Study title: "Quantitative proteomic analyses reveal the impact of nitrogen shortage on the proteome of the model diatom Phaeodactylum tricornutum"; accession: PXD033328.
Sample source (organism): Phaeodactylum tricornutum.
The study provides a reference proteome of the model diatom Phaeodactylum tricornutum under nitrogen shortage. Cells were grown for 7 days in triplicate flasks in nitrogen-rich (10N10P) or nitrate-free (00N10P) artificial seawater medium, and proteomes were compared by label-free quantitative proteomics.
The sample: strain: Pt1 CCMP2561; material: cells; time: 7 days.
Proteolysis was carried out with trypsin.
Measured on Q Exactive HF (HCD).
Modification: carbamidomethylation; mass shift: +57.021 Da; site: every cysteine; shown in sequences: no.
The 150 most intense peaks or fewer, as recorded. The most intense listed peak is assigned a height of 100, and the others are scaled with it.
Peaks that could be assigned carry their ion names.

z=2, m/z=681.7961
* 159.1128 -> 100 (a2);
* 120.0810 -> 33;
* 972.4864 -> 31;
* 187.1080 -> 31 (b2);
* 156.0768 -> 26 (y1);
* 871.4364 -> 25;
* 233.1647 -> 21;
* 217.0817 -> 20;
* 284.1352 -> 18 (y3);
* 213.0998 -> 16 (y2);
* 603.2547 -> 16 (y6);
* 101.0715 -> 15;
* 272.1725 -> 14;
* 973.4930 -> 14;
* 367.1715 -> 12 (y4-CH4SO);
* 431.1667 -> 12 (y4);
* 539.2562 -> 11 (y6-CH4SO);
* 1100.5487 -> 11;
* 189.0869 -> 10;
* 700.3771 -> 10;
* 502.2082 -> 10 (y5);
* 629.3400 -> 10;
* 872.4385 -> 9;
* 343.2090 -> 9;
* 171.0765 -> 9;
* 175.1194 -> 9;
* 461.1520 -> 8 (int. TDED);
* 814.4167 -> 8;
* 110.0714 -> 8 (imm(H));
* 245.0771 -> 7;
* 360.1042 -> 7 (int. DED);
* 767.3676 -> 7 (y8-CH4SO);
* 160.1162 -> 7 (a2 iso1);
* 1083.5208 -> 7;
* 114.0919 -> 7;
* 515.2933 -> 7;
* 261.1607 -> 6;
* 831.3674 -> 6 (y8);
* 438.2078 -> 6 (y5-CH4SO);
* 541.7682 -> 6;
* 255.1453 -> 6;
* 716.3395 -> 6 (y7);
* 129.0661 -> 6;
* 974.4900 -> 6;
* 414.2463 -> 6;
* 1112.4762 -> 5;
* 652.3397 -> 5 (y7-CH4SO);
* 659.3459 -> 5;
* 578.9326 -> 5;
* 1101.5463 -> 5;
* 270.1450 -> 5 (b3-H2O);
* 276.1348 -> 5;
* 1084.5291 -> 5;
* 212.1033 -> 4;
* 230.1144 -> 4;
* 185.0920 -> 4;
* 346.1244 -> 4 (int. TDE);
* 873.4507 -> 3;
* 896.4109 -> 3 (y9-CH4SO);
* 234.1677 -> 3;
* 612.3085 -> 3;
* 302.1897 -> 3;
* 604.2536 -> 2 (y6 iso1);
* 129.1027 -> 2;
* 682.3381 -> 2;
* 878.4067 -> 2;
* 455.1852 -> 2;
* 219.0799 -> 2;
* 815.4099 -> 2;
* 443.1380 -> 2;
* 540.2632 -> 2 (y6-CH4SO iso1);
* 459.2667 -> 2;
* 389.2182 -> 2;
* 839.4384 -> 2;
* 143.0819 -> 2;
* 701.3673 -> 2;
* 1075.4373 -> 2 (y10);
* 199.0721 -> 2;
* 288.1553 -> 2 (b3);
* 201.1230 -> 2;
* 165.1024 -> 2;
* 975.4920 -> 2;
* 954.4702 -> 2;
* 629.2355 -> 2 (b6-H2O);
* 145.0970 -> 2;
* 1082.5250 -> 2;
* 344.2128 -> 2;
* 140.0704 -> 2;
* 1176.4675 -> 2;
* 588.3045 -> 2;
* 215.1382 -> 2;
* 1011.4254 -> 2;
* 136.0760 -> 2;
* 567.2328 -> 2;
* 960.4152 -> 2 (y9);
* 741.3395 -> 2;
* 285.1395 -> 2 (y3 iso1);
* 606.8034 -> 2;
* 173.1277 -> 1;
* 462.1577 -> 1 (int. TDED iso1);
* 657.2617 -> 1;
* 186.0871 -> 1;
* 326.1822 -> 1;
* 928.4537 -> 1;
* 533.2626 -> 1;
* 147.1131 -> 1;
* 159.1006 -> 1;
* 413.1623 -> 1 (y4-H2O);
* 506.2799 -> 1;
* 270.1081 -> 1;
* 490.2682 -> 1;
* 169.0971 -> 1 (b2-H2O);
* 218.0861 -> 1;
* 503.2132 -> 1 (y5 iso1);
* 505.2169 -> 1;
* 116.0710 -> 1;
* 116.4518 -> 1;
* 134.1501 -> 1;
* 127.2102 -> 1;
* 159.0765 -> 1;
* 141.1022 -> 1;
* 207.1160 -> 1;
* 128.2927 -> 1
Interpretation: SVTDEDLTAM[Oxidation]AGH
ID confidence: near certain
Modifications: oxidation on M10; Precursor mass error: +0.5 ppm; Matched intensity: 43%; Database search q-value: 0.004; Species: Phaeodactylum tricornutum; Observed mass: 1361.578 Da; Stretches of unproven order: S1-V2